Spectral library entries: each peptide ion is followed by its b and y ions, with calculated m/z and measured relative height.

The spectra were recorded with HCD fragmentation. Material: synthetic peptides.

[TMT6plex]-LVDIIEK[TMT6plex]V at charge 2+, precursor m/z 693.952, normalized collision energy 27
343.254 480 b_1
442.323 250 b_2
475.344 380 y_2
557.350 999 b_3
604.387 200 y_3
635.413 759 b_7(2+)
670.434 250 b_4
717.471 320 y_4
783.518 150 b_5
830.555 789 y_5
912.560 250 b_6
945.582 340 y_6
1044.650 280 y_7

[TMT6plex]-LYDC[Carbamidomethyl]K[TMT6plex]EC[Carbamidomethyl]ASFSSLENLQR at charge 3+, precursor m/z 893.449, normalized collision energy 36
175.119 812 y_1
303.178 125 y_2
343.254 765 b_1
416.262 94 y_3
506.318 219 b_2
530.305 406 y_4
569.820 109 b_5(2+)
621.345 999 b_3
634.341 297 b_6(2+)
659.347 140 y_5
714.357 297 b_7(2+)
749.875 328 b_8(2+)
772.431 140 y_6
781.375 109 b_4
793.391 375 b_9(2+)
859.463 234 y_7
866.926 140 b_10(2+)
910.442 250 b_11(2+)
946.495 375 y_8
953.958 328 b_12(2+)
1010.500 140 b_13(2+)
1029.501 796 y_15(2+)
1075.021 328 b_14(2+)
1087.014 187 y_16(2+)
1093.564 297 y_9
1132.042 265 b_15(2+)
1138.633 47 b_5
1168.546 421 y_17(2+)
1180.596 421 y_10
1251.633 265 y_11
1252.614 437 b_17(2+)
1411.663 250 y_12
1540.706 125 y_13

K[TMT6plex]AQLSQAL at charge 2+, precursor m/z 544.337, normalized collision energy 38
132.102 280 y_1
203.139 200 y_2
335.726 130 b_4(2+)
379.242 130 b_5(2+)
429.302 490 b_2
443.271 130 b_6(2+)
478.790 140 b_7(2+)
557.361 999 b_3
670.445 370 b_4
757.477 300 b_5
885.536 60 b_6

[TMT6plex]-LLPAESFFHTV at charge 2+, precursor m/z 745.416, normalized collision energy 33
110.071 939 imm(H)
219.134 80 y_2
343.254 330 b_1
356.193 340 y_3
456.338 539 b_2
503.261 60 y_4
624.428 70 b_4
636.353 569 b_9(2+)
686.877 450 b_10(2+)
753.471 210 b_5
840.503 360 b_6
987.571 649 b_7
1034.494 80 y_9
1134.640 999 b_8
1147.578 60 y_10

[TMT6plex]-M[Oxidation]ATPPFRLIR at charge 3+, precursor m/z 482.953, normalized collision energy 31
175.119 888 y_1
377.206 111 b_1
401.287 222 y_3
448.243 222 b_2
449.785 999 y_7(2+)
500.309 111 y_8(2+)
523.786 111 b_7(2+)
535.827 888 y_9(2+)
549.290 444 b_3
636.870 111 b_9(2+)

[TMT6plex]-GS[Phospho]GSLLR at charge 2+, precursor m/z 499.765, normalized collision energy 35
175.119 999 y_1
287.192 50 b_1
288.203 90 y_2
401.287 50 y_3
454.190 60 b_2
488.319 30 y_4
545.341 160 y_5
598.244 40 b_4
711.328 50 b_5
712.339 20 y_6
824.412 60 b_6

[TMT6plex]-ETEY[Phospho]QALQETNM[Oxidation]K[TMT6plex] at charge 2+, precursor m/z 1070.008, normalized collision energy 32
359.213 999 b_1
376.276 669 y_1
460.260 430 b_2
523.311 210 y_2
589.303 609 b_3
590.316 110 y_8(2+)
637.354 200 y_3
738.402 420 y_4
832.333 360 b_4
867.444 330 y_5
960.391 519 b_5
995.503 490 y_6
1031.428 609 b_6
1108.587 240 y_7
1144.512 509 b_7
1179.624 200 y_8
1272.571 320 b_8
1307.683 120 y_9
1401.614 260 b_9
1502.661 50 b_10
1550.712 70 y_10
1763.740 40 b_12
1780.803 70 y_12

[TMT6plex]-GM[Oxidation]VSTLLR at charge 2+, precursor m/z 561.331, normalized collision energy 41
175.119 999 y_1
287.192 116 b_1
288.203 70 y_2
401.287 139 y_3
434.227 46 b_2
502.335 116 y_4
533.295 46 b_3
589.367 116 y_5
620.328 46 b_4
688.435 163 y_6
721.375 116 b_5
834.459 46 b_6

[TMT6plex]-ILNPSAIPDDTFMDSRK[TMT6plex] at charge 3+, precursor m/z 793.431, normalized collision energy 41
266.692 20 y_2(2+)
310.208 569 y_3(2+)
343.254 969 b_1
367.722 20 y_4(2+)
376.276 390 y_1
433.242 20 y_5(2+)
456.338 569 b_2
506.776 30 y_6(2+)
532.377 20 y_2
557.300 340 y_7(2+)
570.381 999 b_3
614.813 190 y_8(2+)
619.409 579 y_3
667.434 60 b_4
720.853 240 y_10(2+)
734.436 30 y_4
754.466 230 b_5
777.395 30 y_11(2+)
825.503 320 b_6
865.476 30 y_5
904.956 40 y_14(2+)
938.587 80 b_7
1012.545 30 y_6
1113.592 110 y_7
1228.619 80 y_8
1440.699 210 y_10

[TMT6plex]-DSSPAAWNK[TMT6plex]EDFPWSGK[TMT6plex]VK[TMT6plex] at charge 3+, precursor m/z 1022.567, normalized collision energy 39
345.197 999 b_1
376.276 949 y_1
432.229 390 b_2
475.344 180 y_2
519.261 440 b_3
616.314 90 b_4
630.397 140 y_7(2+)
687.351 350 b_5
703.932 80 y_8(2+)
758.388 300 b_6
772.909 70 b_10(2+)
830.423 430 b_11(2+)
889.624 180 y_4
944.468 80 b_7
976.656 170 y_5
1058.510 80 b_8
1162.735 80 y_6
1259.788 230 y_7
1406.856 110 y_8

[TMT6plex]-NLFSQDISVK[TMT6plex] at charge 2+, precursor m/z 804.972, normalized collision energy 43
344.213 999 b_1
376.276 669 y_1
457.297 519 b_2
475.344 140 y_2
562.376 340 y_3
604.366 300 b_3
675.460 320 y_4
691.398 120 b_4
790.487 100 y_5
819.456 90 b_5
934.483 440 b_6
1005.578 90 y_7
1047.567 50 b_7
1134.599 70 b_8
1152.646 50 y_8

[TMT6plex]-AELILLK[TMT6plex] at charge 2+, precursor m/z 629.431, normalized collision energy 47
301.207 320 b_1
376.276 340 y_1
430.250 999 b_2
489.360 200 y_2
543.334 729 b_3
602.444 160 y_3
656.418 380 b_4
715.528 50 y_4
769.502 120 b_5
828.612 20 y_5
882.586 10 b_6